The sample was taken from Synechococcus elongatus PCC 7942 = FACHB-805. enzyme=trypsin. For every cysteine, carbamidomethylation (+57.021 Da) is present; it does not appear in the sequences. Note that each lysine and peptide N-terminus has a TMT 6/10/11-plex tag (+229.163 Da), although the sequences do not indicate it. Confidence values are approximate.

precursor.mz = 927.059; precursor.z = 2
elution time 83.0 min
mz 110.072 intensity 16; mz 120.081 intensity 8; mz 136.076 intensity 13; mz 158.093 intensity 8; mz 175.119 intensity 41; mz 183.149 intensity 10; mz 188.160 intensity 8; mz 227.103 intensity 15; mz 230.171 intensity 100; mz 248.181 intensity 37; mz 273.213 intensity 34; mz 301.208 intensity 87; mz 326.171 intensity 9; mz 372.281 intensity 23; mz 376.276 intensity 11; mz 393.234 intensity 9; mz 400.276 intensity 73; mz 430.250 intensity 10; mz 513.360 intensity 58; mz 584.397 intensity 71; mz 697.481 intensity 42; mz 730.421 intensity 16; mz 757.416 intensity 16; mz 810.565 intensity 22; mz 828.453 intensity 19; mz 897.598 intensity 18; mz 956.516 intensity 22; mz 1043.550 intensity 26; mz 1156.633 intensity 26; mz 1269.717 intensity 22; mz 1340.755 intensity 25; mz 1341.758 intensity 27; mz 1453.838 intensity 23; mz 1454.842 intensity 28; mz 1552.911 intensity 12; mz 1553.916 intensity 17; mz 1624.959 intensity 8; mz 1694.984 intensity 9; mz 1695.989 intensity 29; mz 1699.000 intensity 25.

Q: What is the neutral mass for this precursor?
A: By the relation M = (m/z − 1.00728) × 2, M is 1852.103 Da.

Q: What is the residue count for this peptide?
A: Number of residues: 15.

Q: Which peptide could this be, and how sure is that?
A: AVLALLSPEVQQSIR
Confidence in the match: confident, 99%

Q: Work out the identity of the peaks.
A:
ion	m/z
whole tag	230.171
b1	301.208
b2	400.276
b4	584.397
b3	513.360
b5	697.481
y1	175.119
a1	273.213
y13 isotope	1454.842
y12 isotope	1341.758
y10	1156.633
y9	1043.550
y12	1340.755
a2	372.281
y13	1453.838
y8	956.516
y11	1269.717
b6	810.565
b7	897.598
y14 isotope	1553.916
y6	730.421
int(PE)	227.103
y14	1552.911
int(PEV)	326.171
y1-NH3	158.093

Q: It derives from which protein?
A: DUF1400 domain-containing protein (Synpcc7942_0391, Q31R96), residues 65 to 79.

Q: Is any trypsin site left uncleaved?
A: Count: 0.